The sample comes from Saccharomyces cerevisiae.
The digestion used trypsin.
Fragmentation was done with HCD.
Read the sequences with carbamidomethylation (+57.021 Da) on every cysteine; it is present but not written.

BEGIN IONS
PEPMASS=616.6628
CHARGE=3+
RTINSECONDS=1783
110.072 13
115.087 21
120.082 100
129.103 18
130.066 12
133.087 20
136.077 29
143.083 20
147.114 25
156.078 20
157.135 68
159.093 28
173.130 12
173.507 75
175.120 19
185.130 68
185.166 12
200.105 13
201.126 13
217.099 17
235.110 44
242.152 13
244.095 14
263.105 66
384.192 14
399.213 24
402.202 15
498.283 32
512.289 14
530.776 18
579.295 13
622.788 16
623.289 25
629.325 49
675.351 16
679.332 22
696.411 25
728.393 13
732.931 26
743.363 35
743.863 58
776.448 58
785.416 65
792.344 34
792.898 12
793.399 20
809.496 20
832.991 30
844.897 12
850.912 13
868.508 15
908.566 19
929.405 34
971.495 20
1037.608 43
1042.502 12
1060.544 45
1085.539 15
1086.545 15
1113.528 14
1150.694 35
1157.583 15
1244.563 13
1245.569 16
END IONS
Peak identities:
129.10  y1-H2O+
136.08  immonium Y
147.11  y1+
200.11  b2+
512.29  b5+
530.78  y9++
675.35  b6+
1060.54  y9+
Proposed sequence: QALAQYLPSLEQIMDK
Chance of being right: 0.90
Modified residues: none | Chemical formula: C82H134N20O26S | Theoretical neutral mass: 1846.9499 Da | Intensity explained: 10% | Cleavages seen: 5 of 15 | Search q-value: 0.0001 | Protein match: C-22 sterol desaturase ERG5 (ERG5, P54781) | Species: Saccharomyces cerevisiae | Neutral mass: 1846.967 Da